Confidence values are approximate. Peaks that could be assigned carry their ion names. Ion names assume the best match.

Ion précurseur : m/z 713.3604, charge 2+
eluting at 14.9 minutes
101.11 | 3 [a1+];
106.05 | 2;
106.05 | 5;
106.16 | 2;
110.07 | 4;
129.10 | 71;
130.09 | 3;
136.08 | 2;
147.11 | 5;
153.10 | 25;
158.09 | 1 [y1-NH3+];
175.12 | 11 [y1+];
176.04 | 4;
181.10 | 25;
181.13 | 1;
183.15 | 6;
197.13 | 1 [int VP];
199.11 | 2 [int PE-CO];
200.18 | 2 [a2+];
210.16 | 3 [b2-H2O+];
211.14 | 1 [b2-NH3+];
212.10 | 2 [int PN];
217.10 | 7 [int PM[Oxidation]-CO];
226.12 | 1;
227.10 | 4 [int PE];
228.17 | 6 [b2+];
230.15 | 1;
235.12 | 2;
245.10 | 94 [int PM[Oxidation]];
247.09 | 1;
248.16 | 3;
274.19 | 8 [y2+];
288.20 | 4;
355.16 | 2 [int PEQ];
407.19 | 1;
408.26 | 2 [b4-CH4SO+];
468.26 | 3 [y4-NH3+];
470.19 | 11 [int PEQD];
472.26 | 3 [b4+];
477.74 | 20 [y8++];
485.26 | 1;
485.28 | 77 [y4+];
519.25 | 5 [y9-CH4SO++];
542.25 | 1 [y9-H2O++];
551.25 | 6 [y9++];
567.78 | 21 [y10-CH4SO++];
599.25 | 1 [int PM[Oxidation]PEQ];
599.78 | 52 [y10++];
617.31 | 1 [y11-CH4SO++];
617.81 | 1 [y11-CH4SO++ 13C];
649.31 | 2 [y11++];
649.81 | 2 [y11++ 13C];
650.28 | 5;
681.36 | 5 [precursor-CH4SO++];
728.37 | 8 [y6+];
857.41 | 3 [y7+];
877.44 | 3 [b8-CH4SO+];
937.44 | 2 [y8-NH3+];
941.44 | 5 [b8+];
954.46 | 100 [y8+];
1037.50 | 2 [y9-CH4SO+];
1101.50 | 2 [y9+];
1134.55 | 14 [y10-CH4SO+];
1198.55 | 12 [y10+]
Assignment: KVPM[Oxidation]PEQDPNVR
Probability correct: 0.99
Precursor mass error: -1.4 ppm
Share of listed intensity explained: 75%
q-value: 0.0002
Protein: Glutamate synthase (NADPH), homotetrameric (Cthe_0372, A3DCD1)
Location: 8-19
Measured neutral mass: 1424.706 Da

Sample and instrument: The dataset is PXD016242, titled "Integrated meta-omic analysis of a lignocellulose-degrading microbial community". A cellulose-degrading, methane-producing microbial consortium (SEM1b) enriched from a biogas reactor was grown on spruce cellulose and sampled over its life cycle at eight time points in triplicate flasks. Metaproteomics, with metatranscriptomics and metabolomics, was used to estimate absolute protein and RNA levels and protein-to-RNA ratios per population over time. Digestion of the proteins employed trypsin. Instrument: Q Exactive, HCD.